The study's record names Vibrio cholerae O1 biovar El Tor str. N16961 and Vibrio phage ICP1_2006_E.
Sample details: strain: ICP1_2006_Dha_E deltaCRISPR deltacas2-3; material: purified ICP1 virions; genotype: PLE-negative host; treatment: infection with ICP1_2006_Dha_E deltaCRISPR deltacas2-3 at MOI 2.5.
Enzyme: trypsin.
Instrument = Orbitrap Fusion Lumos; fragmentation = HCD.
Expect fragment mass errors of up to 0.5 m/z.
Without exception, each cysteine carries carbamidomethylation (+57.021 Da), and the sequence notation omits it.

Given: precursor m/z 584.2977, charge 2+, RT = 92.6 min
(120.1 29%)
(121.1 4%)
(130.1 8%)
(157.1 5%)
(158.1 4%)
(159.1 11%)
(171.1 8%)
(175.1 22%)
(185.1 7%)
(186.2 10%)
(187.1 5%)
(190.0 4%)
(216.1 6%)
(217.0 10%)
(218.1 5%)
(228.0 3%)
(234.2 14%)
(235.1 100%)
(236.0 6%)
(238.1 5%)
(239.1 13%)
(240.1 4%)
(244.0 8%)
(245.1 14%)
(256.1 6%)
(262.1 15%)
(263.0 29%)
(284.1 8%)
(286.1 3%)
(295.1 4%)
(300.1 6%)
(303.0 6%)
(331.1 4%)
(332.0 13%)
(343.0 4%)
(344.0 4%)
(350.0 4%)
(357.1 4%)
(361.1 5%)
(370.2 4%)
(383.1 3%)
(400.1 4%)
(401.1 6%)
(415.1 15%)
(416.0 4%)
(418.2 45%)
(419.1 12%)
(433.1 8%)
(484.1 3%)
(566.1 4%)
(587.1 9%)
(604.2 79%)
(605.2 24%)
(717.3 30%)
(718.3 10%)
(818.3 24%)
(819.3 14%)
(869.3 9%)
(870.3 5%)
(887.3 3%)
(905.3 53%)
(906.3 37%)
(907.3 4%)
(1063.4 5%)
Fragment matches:
ion	m/z
y1+	175.1
y2+	262.1
y3+	361.1
y4+	418.2
y5+	604.2
y6+	717.3
y7+	818.3
y8+	905.3
b2+	263.0
b3+	350.0
y1-H2O+	157.1
y2-H2O+	244.0
y3-H2O+	343.0
y3-NH3+	344.0
y4-H2O+	400.1
y4-NH3+	401.1
y5-NH3+	587.1
y8-H2O+	887.3
b3-H2O+	332.0
b4-H2O+	433.1
a2+	235.1
y2-NH3+ or b2-H2O+	245.1
immonium F	120.1
immonium W	159.1
y4+ M+1	419.1
y5+ M+1	605.2
y6+ M+1	718.3
y7+ M+1	819.3
Suggested sequence: N(+0.98)FSTLWGVSR (90%)
Mods: deamidation on N1
Calculated mass: 1166.5720 Da
Share of listed intensity explained: 70%